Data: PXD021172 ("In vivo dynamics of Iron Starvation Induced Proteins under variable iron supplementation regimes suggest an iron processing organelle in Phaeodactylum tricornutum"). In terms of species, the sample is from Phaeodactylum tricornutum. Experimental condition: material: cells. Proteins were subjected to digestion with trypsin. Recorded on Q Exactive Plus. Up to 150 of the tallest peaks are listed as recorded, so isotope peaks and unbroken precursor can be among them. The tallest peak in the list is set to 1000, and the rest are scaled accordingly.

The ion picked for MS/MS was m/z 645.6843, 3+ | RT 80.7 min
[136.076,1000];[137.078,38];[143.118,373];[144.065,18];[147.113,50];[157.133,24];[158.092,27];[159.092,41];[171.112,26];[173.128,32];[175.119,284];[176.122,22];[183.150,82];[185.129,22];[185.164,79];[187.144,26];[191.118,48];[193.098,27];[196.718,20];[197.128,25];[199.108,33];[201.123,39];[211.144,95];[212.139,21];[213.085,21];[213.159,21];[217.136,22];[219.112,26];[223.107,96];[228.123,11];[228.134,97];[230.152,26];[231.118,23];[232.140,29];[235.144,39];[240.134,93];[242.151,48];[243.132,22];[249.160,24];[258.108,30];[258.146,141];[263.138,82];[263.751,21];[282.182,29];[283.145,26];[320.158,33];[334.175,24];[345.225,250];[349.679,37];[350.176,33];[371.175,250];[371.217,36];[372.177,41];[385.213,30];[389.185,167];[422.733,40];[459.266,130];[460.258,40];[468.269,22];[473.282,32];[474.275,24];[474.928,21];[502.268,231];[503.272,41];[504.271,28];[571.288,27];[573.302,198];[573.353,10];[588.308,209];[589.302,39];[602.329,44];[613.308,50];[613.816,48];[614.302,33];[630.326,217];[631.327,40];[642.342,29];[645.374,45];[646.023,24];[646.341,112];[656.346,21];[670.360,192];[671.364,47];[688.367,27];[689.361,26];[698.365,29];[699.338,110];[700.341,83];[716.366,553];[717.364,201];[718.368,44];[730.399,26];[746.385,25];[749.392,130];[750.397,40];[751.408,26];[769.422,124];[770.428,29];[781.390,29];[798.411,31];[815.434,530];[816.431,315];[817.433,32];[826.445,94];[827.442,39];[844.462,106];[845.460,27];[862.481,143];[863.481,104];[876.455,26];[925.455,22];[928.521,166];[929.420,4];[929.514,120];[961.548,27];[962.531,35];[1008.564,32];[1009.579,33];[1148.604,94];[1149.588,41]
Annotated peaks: 136.076 is imm Y, 137.078 is imm Y isotope, 143.118 is a1, 157.133 is int LA-CO, 158.092 is y1-NH3, 171.112 is b1, 175.119 is y1, 176.122 is y1 isotope, 185.129 is int LA, 185.164 is int LV-CO, 213.159 is int LV, 228.134 is int VQ, 230.152 is a2, 240.134 is b2-H2O, 258.108 is int QE, 258.146 is b2, 320.158 is int VGY, 334.175 is int GYL, 345.225 is y3, 349.679 is y6-H2O++, 350.176 is y6-NH3++, 459.266 is y4, 571.288 is b5-H2O, 588.308 is y5, 589.302 is b5, 670.360 is b6-H2O, 671.364 is b6-H2O isotope, 688.367 is b6, 698.365 is y6-H2O, 699.338 is y6-NH3, 700.341 is y6-NH3 isotope, 716.366 is y6, 717.364 is y6 isotope, 718.368 is y6 2nd isotope, 769.422 is b7-H2O, 770.428 is b7-H2O isotope, 798.411 is y7-NH3, 815.434 is y7, 816.431 is y7 isotope, 817.433 is y7 2nd isotope, 826.445 is b8-H2O, 827.442 is b8-H2O isotope, 844.462 is b8, 845.460 is b8 isotope, 928.521 is y8, 1148.604 is y10
Possible peptides: {"[Carbamidomethyl]-ISM[Oxidation]LAVVGYLVQENGIR": "75%"}
Neutral mass: 1934.031 Da